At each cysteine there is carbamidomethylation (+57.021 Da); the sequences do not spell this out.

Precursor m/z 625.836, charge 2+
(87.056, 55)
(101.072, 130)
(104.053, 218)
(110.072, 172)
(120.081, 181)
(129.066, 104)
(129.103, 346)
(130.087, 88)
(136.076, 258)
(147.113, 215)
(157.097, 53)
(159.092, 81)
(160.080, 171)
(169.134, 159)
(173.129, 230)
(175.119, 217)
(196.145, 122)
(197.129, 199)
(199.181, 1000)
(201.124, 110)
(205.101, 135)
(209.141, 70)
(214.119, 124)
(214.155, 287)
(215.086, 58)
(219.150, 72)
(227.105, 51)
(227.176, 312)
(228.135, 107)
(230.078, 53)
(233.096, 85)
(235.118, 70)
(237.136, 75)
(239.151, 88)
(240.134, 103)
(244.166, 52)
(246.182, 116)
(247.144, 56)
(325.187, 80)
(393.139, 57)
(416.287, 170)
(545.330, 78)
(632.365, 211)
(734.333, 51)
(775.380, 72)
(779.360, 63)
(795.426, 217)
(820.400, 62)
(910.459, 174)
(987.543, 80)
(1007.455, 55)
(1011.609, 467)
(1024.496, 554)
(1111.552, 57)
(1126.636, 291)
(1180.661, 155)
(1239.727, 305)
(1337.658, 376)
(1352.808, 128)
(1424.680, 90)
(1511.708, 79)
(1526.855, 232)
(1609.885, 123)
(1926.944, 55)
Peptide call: LLNDYSEGLVK, probability 0.99
PTMs: none
Molecular formula: C56H91N13O19
Matched intensity: 37%
Cleavages seen: 8 of 10
From protein: NADP-dependent oxidoreductase domain-containing protein (SMACR_06811, A0A8S8ZJY3)
Position in protein: 278-288
Organism: Sordaria macrospora
Precursor neutral mass: 1249.657 Da
Order taken from the database: G8-L9
Peak assignments:
87.056: Imm-N
129.103: y1-H2O
130.087: y1-NH3
136.076: Imm-Y
147.113: y1
199.181: a2
227.176: b2
246.182: y2
393.139: internal NDY
416.287: y4
545.330: y5
632.365: y6
795.426: y7
910.459: y8
1024.496: y9

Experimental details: Sample: Sordaria macrospora. Recorded for this sample: material: mycelium; medium: Sordaria Westergaard's medium with 50 nM biotin and 40 mg/L arginine; time: 4 days growth; treatment: biotin boost 10 µM, 30 min; extract: biotin affinity purification (Strep-Tactin). Proteolytic enzyme: trypsin. The measurements were made on Q Exactive HF. Charge deconvolution was applied to those fragments whose charge was readable.